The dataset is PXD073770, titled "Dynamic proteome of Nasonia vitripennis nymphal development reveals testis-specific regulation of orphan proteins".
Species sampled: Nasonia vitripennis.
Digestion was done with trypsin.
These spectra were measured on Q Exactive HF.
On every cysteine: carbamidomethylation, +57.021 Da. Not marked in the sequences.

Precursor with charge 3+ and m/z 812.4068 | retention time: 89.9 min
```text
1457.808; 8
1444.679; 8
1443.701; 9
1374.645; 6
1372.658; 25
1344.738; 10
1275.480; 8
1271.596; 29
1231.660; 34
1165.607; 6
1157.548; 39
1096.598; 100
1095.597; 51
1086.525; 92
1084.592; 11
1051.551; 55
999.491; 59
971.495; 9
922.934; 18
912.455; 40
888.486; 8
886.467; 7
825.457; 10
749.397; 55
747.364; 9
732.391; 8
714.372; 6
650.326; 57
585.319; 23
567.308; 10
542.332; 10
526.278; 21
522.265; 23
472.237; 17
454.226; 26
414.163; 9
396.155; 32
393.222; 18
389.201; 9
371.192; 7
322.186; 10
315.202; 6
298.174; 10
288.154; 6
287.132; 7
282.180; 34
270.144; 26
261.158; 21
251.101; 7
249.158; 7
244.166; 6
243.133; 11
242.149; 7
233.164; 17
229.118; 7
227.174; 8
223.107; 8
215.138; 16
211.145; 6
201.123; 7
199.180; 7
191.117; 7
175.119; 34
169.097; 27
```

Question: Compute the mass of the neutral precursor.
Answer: Neutral mass = 3 × (m/z − 1.00728) = 2434.199 Da.

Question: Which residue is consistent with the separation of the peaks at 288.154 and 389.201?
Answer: The gap equals 101.047 and corresponds to threonine (T), which has a residue mass of 101.048.

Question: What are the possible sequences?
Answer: SSITTIFLEATNASSYVQEAFR - almost certain

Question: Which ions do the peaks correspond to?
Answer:
- 175.119: y1
- 322.186: y2
- 393.222: y3
- 522.265: y4
- 650.326: y5
- 749.397: y6
- 912.455: y7
- 999.491: y8
- 1086.525: y9
- 1157.548: y10
- 1271.596: y11
- 1372.658: y12
- 1443.701: y13
- 288.154: b3
- 389.201: b4
- 1165.607: y21-H2O^2
- 270.144: b3-H2O
- 371.192: b4-H2O
- 472.237: b5-H2O
- 585.319: b6-H2O
- 732.391: b7-H2O
- 201.123: int SI
- 215.138: int IT
- 223.107: int SY-CO
- 233.164: int IF-CO
- 243.133: int LE
- 251.101: int SY
- 261.158: int IF
- 287.132: int ATN

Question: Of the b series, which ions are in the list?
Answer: b3 and b4.